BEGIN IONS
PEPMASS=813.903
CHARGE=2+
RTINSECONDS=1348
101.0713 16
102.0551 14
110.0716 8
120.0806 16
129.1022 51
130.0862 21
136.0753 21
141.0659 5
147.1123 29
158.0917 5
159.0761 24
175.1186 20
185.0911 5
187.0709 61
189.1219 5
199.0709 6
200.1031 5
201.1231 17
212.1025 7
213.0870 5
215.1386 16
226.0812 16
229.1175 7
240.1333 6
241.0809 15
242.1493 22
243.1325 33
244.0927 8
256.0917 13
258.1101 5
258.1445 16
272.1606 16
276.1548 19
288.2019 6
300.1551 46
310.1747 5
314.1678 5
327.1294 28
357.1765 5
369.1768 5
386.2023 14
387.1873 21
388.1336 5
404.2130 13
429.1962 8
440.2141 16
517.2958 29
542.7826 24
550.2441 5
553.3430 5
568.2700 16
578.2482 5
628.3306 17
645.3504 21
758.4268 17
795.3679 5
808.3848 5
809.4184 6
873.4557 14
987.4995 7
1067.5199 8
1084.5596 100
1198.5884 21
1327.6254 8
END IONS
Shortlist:
- DAIQ[Deamidated]NPNDIQLQEK (99%)
Stretches of unproven order: D1-A2, D8-I9
Fragment annotation: 101.07 imm Q, 102.06 imm E, 129.10 y1-H2O, 130.09 y1-NH3, 147.11 y1, 159.08 a2, 187.07 b2, 201.12 int(DI-CO), 212.10 int(NP), 215.14 int(IQ[Deamidated]-CO), 229.12 int(DI), 242.15 int(IQ), 243.13 int(IQ[Deamidated]), 244.09 int(Q[Deamidated]N), 258.14 y2-H2O, 272.16 a3, 276.15 y2, 300.16 b3, 314.17 int(AIQ[Deamidated]), 327.13 int(PND), 357.18 int(IQ[Deamidated]N), 386.20 y3-H2O, 387.19 y3-NH3, 404.21 y3, 429.20 b4, 440.21 int(PNDI), 517.30 y4, 542.78 y9 2+, 568.27 int(PNDIQ), 628.33 y5-NH3, 645.35 y5, 873.46 y7, 987.50 y8, 1067.52 y9-NH3, 1084.56 y9, 1198.59 y10

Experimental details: Sample species: Homo sapiens. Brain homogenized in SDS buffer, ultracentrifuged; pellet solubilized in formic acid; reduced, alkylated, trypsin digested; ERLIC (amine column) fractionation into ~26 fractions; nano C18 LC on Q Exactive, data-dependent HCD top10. Sample conditions: run type: fraction series; material: post-mortem brain tissue; clinical group: dementia; fraction: ERLIC fraction 13. Digestion protease: trypsin. Precursor fragmentation: HCD.